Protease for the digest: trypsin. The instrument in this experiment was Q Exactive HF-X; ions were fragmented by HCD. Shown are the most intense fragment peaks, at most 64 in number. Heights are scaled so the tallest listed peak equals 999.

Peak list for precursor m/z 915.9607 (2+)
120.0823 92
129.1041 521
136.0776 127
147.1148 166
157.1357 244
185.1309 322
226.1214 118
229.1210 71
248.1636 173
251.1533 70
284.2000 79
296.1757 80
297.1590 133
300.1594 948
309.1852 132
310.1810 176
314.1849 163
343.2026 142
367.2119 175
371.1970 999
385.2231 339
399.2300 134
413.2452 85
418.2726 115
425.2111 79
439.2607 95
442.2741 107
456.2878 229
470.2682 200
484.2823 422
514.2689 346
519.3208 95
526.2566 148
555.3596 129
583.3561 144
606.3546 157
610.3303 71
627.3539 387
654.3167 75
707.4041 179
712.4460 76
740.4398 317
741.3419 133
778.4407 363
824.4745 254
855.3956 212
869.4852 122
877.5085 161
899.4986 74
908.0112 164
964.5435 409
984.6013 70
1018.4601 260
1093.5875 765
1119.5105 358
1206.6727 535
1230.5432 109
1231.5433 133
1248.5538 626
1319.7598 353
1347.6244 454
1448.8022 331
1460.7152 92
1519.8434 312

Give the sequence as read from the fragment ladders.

Charge 2+ and m/z 915.9607 put the neutral mass of the precursor at 1829.907 Da.

y series read C-terminus first; origin at water plus a proton (19.018):
y1 147.1148: +128.0970 = K
y2 310.1810: +163.0662 = Y
y3 425.2111: +115.0301 = D
y4 526.2566: +101.0455 = T
y5 654.3167: +128.0601 = Q
y7 855.3956: +201.0789 = a gap that could be N + S
y8 1018.4601: +163.0645 = Y
y9 1119.5105: +101.0504 = T
y10 1248.5538: +129.0433 = E
y11 1347.6244: +99.0706 = V
y12 1460.7152: +113.0908 = L/I
MH+ exceeds the last y ion by 370.20, corresponding to an unresolved gap

b series, reading in from the N-terminus, initial value a proton (1.007):
b2 185.1309: +184.1236 = a gap that could be A + L/I
b3 300.1594: +115.0285 = D
b4 371.1970: +71.0376 = A
b5 484.2823: +113.0853 = L/I
b6 583.3561: +99.0738 = V

These singly charged ions give only part of the sequence: [184.1236]DALVETY[201.0789]QTDYK. Leu and Ile weigh the same, so both are written L.

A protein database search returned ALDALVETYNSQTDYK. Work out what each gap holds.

- AL: calculated 184.121, observed 184.1236
- NS: calculated 201.075, observed 201.0789
Whole peptide: calculated 1829.868 Da, measured 1829.907.

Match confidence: 0.90
Peak assignments: {"147.1148": "y1+ +K", "310.1810": "y2+ +Y", "425.2111": "y3+ +D", "526.2566": "y4+ +T", "654.3167": "y5+ +Q", "855.3956": "y7+ +NS", "1018.4601": "y8+ +Y", "1119.5105": "y9+ +T", "1248.5538": "y10+ +E", "1347.6244": "y11+ +V", "1460.7152": "y12+ +L", "185.1309": "b2+ +AL", "300.1594": "b3+ +D", "371.1970": "b4+ +A", "484.2823": "b5+ +L", "583.3561": "b6+ +V", "129.1041": "y1-H2O+", "1230.5432": "y10-H2O+", "157.1357": "a2+", "343.2026": "a4+", "456.2878": "a5+", "555.3596": "a6+", "229.1210": "internal LD", "284.2000": "internal ALV", "399.2300": "internal DALV", "413.2452": "internal LDAL", "136.0776": "imm. Y", "1231.5433": "y10-H2O+ M+1"}